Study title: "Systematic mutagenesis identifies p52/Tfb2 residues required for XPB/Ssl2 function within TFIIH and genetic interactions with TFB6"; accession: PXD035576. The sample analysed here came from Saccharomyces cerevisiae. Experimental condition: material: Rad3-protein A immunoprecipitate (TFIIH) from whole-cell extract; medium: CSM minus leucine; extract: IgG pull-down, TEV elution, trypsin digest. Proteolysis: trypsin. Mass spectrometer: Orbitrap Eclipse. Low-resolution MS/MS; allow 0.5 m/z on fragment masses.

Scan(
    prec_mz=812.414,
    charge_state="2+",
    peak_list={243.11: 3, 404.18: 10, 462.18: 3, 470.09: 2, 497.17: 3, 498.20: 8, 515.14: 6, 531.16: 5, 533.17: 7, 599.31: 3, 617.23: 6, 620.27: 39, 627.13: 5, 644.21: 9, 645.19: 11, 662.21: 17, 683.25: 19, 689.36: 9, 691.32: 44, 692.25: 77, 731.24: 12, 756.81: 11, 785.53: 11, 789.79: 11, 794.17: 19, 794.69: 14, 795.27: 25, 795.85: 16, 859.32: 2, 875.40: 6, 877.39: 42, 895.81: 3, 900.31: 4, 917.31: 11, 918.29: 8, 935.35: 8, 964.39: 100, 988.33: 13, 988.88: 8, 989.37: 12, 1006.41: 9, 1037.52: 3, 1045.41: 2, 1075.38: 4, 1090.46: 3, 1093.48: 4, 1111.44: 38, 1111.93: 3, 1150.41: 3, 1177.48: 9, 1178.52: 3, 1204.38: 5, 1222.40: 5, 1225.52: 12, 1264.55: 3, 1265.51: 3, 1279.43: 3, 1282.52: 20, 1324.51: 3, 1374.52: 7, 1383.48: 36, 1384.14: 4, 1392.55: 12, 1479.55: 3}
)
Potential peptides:
  SVLFSTNSVNLEDAK [0.85]
PTMs: none; Formula: C70H114N18O26; Bond coverage: 6 of 14; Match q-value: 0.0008; Protein: Putative ATP-dependent RNA helicase YLR419W (YLR419W, Q06698); Organism: Saccharomyces cerevisiae; Residues whose order the peaks leave open: S1-L3, T6-N7, S8-V9, N10-L11, E12-K15
Interpreted peaks: 462.18 y4; 617.23 b6-H2O; 689.36 y6; 731.24 b7-H2O; 875.40 y8; 917.31 b9-H2O; 918.29 b9-H2O 13C; 935.35 b9; 1090.46 y10; 1177.48 y11; 1178.52 y11 13C; 1324.51 y12